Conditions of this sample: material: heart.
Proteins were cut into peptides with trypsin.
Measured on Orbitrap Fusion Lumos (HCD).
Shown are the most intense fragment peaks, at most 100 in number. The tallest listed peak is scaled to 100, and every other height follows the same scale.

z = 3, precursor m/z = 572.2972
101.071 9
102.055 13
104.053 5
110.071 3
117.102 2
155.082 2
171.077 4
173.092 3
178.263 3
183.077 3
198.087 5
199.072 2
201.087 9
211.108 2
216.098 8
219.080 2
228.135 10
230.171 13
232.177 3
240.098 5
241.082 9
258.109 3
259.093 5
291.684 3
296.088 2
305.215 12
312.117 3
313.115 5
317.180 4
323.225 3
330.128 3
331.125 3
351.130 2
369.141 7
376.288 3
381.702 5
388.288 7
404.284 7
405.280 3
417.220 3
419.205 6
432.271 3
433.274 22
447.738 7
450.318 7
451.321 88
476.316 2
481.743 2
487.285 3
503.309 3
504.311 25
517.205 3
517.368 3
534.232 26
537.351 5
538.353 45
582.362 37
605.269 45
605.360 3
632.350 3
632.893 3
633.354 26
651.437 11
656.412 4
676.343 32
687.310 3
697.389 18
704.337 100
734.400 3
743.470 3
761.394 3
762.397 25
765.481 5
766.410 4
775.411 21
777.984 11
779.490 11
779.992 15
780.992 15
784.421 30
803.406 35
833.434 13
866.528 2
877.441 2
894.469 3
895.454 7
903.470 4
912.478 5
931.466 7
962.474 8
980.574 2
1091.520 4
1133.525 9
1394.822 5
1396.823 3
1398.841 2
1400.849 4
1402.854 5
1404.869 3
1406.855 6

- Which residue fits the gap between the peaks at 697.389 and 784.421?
  Here the gap is 87.032, a match for serine (S) with its residue mass of 87.032.

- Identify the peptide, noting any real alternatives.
  RFDDAVVQSDMK(tmtpro) (0.99)

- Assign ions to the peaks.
  101.071: imm Q, 104.053: imm M, 198.087: internal QS-H2O, 216.098: internal QS, 228.135: internal VQ, 291.684: y2^2, 305.215: tag ion, 313.115: internal QSD-H2O, 331.125: internal QSD, 419.205: b3, 447.738: y5-H2O^2, 451.321: y1, 517.205: b4-NH3, 534.232: b4, 582.362: y2, 605.269: b5, 676.343: a6, 687.310: b6-NH3, 697.389: y3, 704.337: b6, 766.410: y4-H2O, 775.411: a7, 784.421: y4, 803.406: b7, 894.469: y5-H2O, 895.454: y5-NH3, 903.470: a8, 912.478: y5, 931.466: b8, 1133.525: b10

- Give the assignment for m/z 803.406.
  What appears at m/z 803.406 is b7, namely the first 7 residues (RFDDAVV), charge 1+.

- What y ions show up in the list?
  y1, y2, y3, y4 and y5.

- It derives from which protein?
  Heat shock cognate 71 kDa protein (Hspa8, P63017), residues 77 to 88.

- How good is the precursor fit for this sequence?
  Since the calculated m/z is 572.2966, the error works out to +1.0 ppm.